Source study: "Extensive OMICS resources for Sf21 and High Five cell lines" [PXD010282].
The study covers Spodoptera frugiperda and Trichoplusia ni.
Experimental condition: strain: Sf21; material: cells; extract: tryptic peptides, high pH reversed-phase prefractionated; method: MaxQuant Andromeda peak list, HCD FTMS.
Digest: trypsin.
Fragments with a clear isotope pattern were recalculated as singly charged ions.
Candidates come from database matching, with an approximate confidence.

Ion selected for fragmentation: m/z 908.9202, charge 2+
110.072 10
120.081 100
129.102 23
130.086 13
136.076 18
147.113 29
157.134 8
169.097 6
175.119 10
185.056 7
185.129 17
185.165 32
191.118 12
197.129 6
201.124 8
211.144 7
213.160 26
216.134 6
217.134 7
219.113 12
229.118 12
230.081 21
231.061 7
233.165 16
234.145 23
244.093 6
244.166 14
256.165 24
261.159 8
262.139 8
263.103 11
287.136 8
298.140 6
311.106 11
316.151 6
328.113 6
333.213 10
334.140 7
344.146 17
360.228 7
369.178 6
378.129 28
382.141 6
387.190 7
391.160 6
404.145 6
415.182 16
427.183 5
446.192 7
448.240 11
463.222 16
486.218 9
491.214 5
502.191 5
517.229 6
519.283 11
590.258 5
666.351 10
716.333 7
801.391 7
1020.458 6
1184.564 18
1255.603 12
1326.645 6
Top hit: FN[Deamidated]DLAAFQNEFADVSK
Estimated probability: 98%
Other candidates: none
Modifications: deamidation on N2; Formula: C82H117N19O28; Theoretical neutral mass: 1815.8315 Da; Precursor error: -3.1 ppm; Matched intensity: 50%; Bonds covered: 11 of 15; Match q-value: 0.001; Measured neutral mass: 1815.826 Da
Annotation: 120.081 is imm(F), 147.113 is y1, 378.129 is b3, 256.165 is int(LAA), 234.145 is y2, 129.102 is y1-H2O, 1184.564 is y10, 344.146 is int(N[Deamidated]DL), 463.222 is a4, 415.182 is int(N[Deamidated]DLA), 130.086 is y1-NH3, 1255.603 is y11, 448.240 is y4, 519.283 is y5, 263.103 is b2, 333.213 is y3, 666.351 is y6, 334.140 is int(FAD), 1020.458 is y9-NH3, 1326.645 is y12, 216.134 is y2-H2O, 391.160 is int(NEF), 491.214 is b4